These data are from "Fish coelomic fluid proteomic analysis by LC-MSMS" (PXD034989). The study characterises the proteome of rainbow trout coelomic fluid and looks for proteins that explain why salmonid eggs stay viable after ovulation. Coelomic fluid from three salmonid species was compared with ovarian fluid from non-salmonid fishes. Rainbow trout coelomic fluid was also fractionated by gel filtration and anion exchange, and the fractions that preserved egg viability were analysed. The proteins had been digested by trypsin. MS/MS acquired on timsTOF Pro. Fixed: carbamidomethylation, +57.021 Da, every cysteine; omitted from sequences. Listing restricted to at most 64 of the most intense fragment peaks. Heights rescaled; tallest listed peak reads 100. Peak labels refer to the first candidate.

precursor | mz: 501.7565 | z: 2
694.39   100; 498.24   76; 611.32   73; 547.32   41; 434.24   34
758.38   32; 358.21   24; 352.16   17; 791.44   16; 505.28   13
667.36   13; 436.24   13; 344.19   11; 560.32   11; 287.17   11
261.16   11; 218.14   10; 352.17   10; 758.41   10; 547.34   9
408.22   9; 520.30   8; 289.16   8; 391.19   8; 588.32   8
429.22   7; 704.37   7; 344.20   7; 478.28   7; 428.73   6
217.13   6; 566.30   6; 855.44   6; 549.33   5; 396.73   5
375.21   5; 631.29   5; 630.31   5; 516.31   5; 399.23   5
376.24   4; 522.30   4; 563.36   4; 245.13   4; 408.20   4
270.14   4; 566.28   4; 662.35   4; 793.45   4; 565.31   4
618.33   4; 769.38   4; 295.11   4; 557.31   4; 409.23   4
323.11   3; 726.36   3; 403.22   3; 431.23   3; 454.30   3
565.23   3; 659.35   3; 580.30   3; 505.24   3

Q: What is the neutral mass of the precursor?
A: Using (m/z − 1.00728) × 2, the mass is 1001.498 Da.

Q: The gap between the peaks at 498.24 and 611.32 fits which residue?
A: The residue mass of leucine or isoleucine (L/I) is 113.08, which matches the gap of 113.08.

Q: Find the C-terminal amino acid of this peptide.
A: Lysine, written K.

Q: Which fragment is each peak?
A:
y6-CH4SO: 694.39
y4: 498.24
y5: 611.32
y5-CH4SO: 547.32
y4-CH4SO: 434.24
y6: 758.38
int(PFL): 358.21
b4: 505.28
y3-CH4SO: 287.17
a2: 217.13
y7: 855.44
b2: 245.13
int(LFM(ox)): 408.20

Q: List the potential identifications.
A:
* FPFLFM(ox)GK, probability 0.95

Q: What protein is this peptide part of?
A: 72 kDa type IV collagenase (EOD39_3754, A0A444ULK2, Acipenser ruthenus), residues 269 to 276 (other genes whose proteins hold it: 33).